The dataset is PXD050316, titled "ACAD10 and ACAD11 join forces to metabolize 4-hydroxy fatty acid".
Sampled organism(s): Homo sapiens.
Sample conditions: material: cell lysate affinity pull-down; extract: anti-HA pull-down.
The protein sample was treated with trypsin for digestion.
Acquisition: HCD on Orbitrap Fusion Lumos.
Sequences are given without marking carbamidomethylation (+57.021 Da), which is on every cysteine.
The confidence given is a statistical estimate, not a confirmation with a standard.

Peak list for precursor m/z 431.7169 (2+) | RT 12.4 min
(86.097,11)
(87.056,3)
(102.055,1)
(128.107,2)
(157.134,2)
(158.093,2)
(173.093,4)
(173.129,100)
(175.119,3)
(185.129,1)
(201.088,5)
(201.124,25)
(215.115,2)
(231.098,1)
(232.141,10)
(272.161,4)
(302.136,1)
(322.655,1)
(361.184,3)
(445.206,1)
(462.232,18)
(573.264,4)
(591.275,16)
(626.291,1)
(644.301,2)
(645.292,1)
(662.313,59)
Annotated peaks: y1+ = 175.119; y2+ = 232.141; y3+ = 361.184; y4+ = 462.232; y5+ = 591.275; y6+ = 662.313; b2+ = 201.124; b3+ = 272.161; y1-NH3+ = 158.093; y2-NH3+ = 215.115; y4-NH3+ = 445.206; y5-H2O+ = 573.264; y6-H2O+ = 644.301; y6-NH3+ = 645.292; y6-H2O++ = 322.655; a2+ = 173.129; internal-LA-CO = 157.134; internal-AE-CO = 173.093; internal-LA = 185.129; internal-AE = 201.088; internal-ET = 231.098; internal-AET = 302.136; immonium L/I = 86.097; immonium E = 102.055
Sequence: SLAETEGR (prob. 99%)
Mods: none | Formula: C34H59N11O15 | Theoretical neutral mass: 861.4192 Da | Intensity explained: 98% | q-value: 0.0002 | Protein: Keratin, type I cytoskeletal 10 (KRT10, P13645) | Residues: 392-399 | Organism: Homo sapiens | Measured neutral mass: 861.419 Da | Termini: one end was not made by the enzyme | Order taken from the database: S1-L2